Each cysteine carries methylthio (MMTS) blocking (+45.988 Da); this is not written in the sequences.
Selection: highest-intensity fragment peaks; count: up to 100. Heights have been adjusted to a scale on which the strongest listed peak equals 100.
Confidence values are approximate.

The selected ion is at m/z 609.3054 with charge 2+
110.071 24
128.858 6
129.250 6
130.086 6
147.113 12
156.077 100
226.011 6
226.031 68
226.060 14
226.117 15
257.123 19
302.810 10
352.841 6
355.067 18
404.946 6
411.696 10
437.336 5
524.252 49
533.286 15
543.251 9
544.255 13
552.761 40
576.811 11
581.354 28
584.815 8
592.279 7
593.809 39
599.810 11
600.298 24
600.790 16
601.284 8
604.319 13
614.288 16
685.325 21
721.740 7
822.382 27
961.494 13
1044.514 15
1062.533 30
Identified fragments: [(110.07, "Imm-H"), (156.08, "y1"), (226.12, "PQ internal"), (257.12, "y2"), (411.70, "y8^2+"), (524.25, "y10^2+"), (533.29, "b5"), (543.25, "y5"), (544.26, "y11-NH3^2+"), (552.76, "y11^2+"), (600.30, "prec-H2O^2+"), (600.79, "prec-NH3^2+"), (604.32, "b6"), (614.29, "y6"), (685.33, "y7"), (822.38, "y8"), (961.49, "b10"), (1044.51, "b11-H2O"), (1062.53, "b11")]
Hits:
1. IGPQHAATNATH 99%
Monoisotopic mass: 1216.5949 Da; Mass error: +1.1 ppm; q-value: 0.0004; Protein: Ras-related protein Rab-2A (RAB2A, P61019); Protein positions: 187-198; Taxon: Homo sapiens; Measured neutral mass: 1216.596 Da; Termini: one end was not made by the enzyme

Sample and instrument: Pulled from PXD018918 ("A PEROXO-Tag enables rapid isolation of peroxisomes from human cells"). Taxonomy: Homo sapiens. Enzyme: trypsin. The mass spectrometer used for acquisition was Q Exactive HF-X.